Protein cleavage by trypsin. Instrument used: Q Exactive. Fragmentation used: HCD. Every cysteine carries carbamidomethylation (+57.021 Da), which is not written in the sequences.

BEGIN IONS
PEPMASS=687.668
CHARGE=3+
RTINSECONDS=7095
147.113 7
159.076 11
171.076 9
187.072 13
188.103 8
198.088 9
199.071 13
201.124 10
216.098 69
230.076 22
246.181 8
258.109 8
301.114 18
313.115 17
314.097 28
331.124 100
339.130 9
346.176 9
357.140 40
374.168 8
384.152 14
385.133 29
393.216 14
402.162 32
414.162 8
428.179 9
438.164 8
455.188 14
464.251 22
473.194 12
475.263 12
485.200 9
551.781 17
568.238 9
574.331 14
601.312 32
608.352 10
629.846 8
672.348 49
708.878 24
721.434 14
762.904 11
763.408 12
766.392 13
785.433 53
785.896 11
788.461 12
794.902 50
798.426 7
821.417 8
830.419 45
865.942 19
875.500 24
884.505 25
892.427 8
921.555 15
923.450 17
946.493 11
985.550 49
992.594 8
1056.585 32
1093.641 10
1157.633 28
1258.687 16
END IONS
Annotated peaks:
147.11 y1 +K
246.18 y2 +V
393.22 y3 +M[Oxidation]
464.25 y4 +A
601.31 y5 +H
672.35 y6 +A
785.43 y7 +L
884.51 y8 +V
985.55 y9 +T
1056.59 y10 +A
1157.63 y11 +T
1258.69 y12 +T
629.85 y12^2
708.88 y14^2 +GT
766.39 y15^2 +D
794.90 y16^2 +G
830.42 y17^2 +A
865.94 y18^2 +A
923.45 y19^2 +D
216.10 b2 +TN
331.12 b3 +D
402.16 b4 +A
473.19 b5 +A
608.35 y6-CH4SO
721.43 y7-CH4SO
921.56 y9-CH4SO
992.59 y10-CH4SO
1093.64 y11-CH4SO
762.90 y16-CH4SO^2
785.90 y16-H2O^2
798.43 y17-CH4SO^2
821.42 y17-H2O^2
198.09 b2-H2O
199.07 b2-NH3
313.12 b3-H2O
314.10 b3-NH3
384.15 b4-H2O
385.13 b4-NH3
455.19 b5-H2O
188.10 a2
374.17 a4
159.08 GT internal
187.07 DA internal
201.12 TV internal
230.08 ND internal
258.11 DAA internal
301.11 NDA internal
763.41 y16-CH4SO^2 13C
Proposed peptides:
* TNDAAGDGTTTATVLAHAM[Oxidation]VK: confident, 99%
Modified residues: oxidation on M19; Elemental formula: C84H141N25O33S; Calculated monoisotopic mass: 2059.9844 Da; Bonds covered: 18 of 20; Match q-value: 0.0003; Observed mass: 2059.982 Da